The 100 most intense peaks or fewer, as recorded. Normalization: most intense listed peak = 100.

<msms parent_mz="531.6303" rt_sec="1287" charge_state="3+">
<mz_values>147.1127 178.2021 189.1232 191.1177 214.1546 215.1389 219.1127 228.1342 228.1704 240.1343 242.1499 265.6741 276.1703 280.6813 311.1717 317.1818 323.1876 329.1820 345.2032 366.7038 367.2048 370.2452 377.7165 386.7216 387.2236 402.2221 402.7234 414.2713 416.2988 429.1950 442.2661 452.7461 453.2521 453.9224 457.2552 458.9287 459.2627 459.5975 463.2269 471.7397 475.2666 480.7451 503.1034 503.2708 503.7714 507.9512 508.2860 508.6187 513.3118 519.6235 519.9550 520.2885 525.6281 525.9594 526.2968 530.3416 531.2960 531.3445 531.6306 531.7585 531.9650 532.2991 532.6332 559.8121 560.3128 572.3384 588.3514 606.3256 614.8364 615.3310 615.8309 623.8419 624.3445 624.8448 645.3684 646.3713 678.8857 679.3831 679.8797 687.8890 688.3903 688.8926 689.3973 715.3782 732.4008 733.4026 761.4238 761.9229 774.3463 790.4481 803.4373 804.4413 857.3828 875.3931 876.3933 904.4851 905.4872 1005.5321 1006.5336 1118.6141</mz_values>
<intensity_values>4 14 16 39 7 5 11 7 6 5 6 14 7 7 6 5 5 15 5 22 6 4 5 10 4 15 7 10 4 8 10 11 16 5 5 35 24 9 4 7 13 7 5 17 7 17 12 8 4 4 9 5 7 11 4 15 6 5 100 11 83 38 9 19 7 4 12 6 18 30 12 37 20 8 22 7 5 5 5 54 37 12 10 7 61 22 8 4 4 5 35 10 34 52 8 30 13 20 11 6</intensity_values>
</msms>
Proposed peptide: AFKQITTASDNLRK, very high
Modifications: none; Calculated mass: 1591.8682 Da; Mass error: +0.5 ppm; Share of listed intensity explained: 78%; Bond coverage: 12 of 13; From protein: Uncharacterized protein (LOC112291799, A0A2K1JIX3); Taxon: Physcomitrium patens
Ion assignments: 147.1127 [y1], 416.2988 [y3], 265.6741 [y4^2+], 645.3684 [y5], 323.1876 [y5^2+], 732.4008 [y6], 366.7038 [y6^2+], 803.4373 [y7], 402.2221 [y7^2+], 904.4851 [y8], 452.7461 [y8^2+], 1005.5321 [y9], 503.2708 [y9^2+], 1118.6141 [y10], 559.8121 [y10^2+], 623.8419 [y11^2+], 687.8890 [y12^2+], 458.9287 [y12^3+], 761.4238 [y13^2+], 507.9512 [y13^3+], 219.1127 [b2], 475.2666 [b4], 588.3514 [b5], 345.2032 [b6^2+], 790.4481 [b7], 513.3118 [y4-17], 715.3782 [y6-17], 614.8364 [y11-18^2+], 615.3310 [y11-17^2+], 678.8857 [y12-18^2+], 457.2552 [b4-18], 386.7216 [b7-18^2+], 191.1177 [a2], 525.6281 [precursor-18^3+], 525.9594 [precursor-17^3+], 531.6306 [precursor^3+], 214.1546 [int QI-28], 215.1389 [int IT], 228.1342 [int NL], 242.1499 [int QI], 276.1703 [int FK], 370.2452 [int KQI], 387.2236 [int ITTA], 367.2048 [y6^2+ isotope], 402.7234 [y7^2+ isotope], 459.2627 [y12^3+ isotope], 459.5975 [y12^3+ 2nd isotope], 503.7714 [y9^2+ isotope], 508.2860 [y13^3+ isotope], 508.6187 [y13^3+ 2nd isotope], 526.2968 [precursor-17^3+ isotope], 531.9650 [precursor^3+ isotope], 532.2991 [precursor^3+ 2nd isotope], 532.6332 [precursor^3+ 3rd isotope], 560.3128 [y10^2+ isotope], 615.8309 [y11-17^2+ isotope], 624.3445 [y11^2+ isotope], 624.8448 [y11^2+ 2nd isotope], 646.3713 [y5 isotope], 679.3831 [y12-18^2+ isotope], 679.8797 [y12-18^2+ 2nd isotope], 688.3903 [y12^2+ isotope], 688.8926 [y12^2+ 2nd isotope], 689.3973 [y12^2+ 3rd isotope], 733.4026 [y6 isotope], 761.9229 [y13^2+ isotope], 804.4413 [y7 isotope], 905.4872 [y8 isotope], 1006.5336 [y9 isotope]

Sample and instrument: The sample comes from Physcomitrium patens. These peptides were analyzed without prior protease digestion. Mass spectrometer Q Exactive HF, fragmentation HCD.